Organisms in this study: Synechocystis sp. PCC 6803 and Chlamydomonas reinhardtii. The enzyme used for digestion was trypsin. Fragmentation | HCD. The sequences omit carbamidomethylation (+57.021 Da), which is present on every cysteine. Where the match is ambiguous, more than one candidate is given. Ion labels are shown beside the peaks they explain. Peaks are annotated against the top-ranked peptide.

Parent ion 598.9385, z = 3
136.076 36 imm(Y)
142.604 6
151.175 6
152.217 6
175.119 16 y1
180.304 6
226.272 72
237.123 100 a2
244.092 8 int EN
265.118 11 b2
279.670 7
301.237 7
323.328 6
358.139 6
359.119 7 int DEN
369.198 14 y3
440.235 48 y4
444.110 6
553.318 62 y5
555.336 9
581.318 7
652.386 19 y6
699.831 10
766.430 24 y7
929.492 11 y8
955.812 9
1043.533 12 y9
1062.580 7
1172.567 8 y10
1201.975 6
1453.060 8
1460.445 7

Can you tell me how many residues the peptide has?
15 residues long.

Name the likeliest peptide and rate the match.
TYDENENYNVIAGHR - near certain

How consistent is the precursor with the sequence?
Referenced to the computed m/z of 598.9396, the error is -1.8 ppm.

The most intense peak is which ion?
What appears at m/z 237.123 is a2, namely the first 2 residues (TY), charge 1+, minus CO.

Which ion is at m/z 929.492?
m/z 929.492: y8, the last 8 residues (YNVIAGHR), charge 1+.

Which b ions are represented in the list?
b2.